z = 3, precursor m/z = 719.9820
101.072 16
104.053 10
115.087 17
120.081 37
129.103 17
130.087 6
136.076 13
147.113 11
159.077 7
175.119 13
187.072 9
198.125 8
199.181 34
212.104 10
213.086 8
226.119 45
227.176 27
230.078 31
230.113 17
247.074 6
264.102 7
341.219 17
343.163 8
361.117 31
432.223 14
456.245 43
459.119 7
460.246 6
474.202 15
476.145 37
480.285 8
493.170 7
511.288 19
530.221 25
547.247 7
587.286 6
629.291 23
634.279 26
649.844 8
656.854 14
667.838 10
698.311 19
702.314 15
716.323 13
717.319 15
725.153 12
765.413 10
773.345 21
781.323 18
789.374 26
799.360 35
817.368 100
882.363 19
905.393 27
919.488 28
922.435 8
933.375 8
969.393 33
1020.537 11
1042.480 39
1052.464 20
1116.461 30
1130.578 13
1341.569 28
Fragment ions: 101.072 -> imm Q, 104.053 -> imm M, 120.081 -> imm F, 175.119 -> y1, 432.223 -> y3, 530.221 -> b4, 547.247 -> y4, 629.291 -> b5, 634.279 -> y5, 698.311 -> b6-H2O, 716.323 -> b6, 717.319 -> y6-CH4SO, 789.374 -> a7, 799.360 -> b7-H2O, 817.368 -> b7, 882.363 -> y7, 905.393 -> y8-CH4SO, 969.393 -> y8, 1042.480 -> b9, 1052.464 -> y9-CH4SO, 1116.461 -> y9, 1341.569 -> y11
Potential peptides:
* REEDVSTPQFSTM[Oxidation]SDQER (0.99)
Modified residues: oxidation on M13
Formula: C86H136N26O37S
Calculated monoisotopic mass: 2156.9280 Da
Error: -1.8 ppm
Intensity explained: 47%
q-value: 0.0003
Protein: PIH1 N-terminal domain-containing protein (Tb10.389.0670, Q388W0)
Position in protein: 507-524
Taxon: Trypanosoma brucei

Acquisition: This sample is of Trypanosoma brucei origin. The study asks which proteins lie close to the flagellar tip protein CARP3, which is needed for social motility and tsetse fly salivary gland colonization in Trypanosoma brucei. Experimental condition: material: cells; time: bloodstream form. The protein sample was treated with trypsin for digestion. These spectra were measured on Q Exactive. The peak lists were processed by MaxQuant, which moves fragments of known charge to their 1+ m/z.